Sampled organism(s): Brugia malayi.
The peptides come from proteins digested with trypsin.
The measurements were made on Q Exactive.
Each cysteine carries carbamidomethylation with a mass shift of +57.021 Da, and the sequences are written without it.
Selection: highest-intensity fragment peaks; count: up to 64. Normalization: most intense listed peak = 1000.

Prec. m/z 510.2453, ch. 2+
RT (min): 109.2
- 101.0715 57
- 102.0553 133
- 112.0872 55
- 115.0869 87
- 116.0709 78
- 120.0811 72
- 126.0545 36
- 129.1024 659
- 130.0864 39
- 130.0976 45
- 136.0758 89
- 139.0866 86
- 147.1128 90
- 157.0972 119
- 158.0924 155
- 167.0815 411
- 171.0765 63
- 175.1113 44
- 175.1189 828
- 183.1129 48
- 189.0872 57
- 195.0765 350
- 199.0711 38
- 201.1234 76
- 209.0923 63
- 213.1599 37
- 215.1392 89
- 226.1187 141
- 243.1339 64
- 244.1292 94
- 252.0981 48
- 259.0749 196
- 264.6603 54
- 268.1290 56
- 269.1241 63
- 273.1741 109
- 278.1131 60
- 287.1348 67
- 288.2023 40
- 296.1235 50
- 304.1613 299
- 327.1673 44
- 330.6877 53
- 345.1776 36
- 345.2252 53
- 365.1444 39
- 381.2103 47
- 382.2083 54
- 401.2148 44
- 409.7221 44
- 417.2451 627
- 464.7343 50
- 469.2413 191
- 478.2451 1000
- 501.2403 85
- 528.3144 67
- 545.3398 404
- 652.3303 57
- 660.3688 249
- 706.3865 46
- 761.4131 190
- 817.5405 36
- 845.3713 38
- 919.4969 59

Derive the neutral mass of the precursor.
The neutral mass is 1018.476 Da, from (m/z − 1.00728) × 2.

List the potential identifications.
(pyro)-QM(ox)TDKLER (almost certain, 99%)

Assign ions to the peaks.
175.1189 -> y1, 304.1613 -> y2, 417.2451 -> y3, 545.3398 -> y4, 273.1741 -> y4²⁺, 660.3688 -> y5, 330.6877 -> y5²⁺, 761.4131 -> y6, 381.2103 -> y6²⁺, 259.0749 -> b2, 845.3713 -> b7, 158.0924 -> y1-NH3, 287.1348 -> y2-NH3, 528.3144 -> y4-NH3, 264.6603 -> y4-NH3²⁺, 195.0765 -> b2-CH4SO, 296.1235 -> b3-CH4SO, 652.3303 -> b6-CH4SO, 478.2451 -> prec-CH4SO²⁺, 501.2403 -> prec-H2O²⁺, 327.1673 -> int(TDK-H2O), 345.1776 -> int(TDK), 101.0715 -> immonium Q, 102.0553 -> immonium E, 112.0872 -> immonium R-NH3

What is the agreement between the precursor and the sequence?
Since the calculated m/z is 510.2449, the error works out to +0.7 ppm.

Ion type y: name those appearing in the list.
y1, y2, y3, y4, y5 and y6.

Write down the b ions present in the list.
b2 and b7.

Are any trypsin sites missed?
Count: 1. Location: after K5.